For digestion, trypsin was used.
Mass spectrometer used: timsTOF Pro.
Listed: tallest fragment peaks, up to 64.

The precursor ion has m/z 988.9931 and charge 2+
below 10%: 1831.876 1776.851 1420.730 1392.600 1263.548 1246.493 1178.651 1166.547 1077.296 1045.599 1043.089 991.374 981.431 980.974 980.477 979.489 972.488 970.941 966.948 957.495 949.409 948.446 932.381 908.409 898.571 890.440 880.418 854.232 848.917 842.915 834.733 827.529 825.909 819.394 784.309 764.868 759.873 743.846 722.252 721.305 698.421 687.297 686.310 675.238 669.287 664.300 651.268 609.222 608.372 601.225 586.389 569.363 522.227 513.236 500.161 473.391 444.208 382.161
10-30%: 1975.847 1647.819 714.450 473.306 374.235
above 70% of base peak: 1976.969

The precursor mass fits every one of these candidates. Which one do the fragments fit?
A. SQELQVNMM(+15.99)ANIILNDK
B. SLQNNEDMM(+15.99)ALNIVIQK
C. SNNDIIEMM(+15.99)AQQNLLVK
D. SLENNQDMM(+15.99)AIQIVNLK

Final answer: D, SLENNQDMM(+15.99)AIQIVNLK. b and y ions with a match: 0 for A, 9 for B, 3 for C and 13 for D.

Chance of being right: 98%
Interpreted peaks: 1976.969: precursor; 714.450: y6; 473.306: y4; 1647.819: y14; 374.235: y3; 586.389: y5; 898.571: y8; 827.529: y7; 1776.851: y15; 980.974: precursor-NH3 2+ isotope; 669.287: b6-NH3; 980.477: precursor-NH3 2+; 784.309: b7-NH3; 686.310: b6; 1045.599: y9; 444.208: b4; 1263.548: b11; 569.363: y5-NH3; 1246.493: b11-NH3; 880.418: y15-NH3 2+; 932.381: b8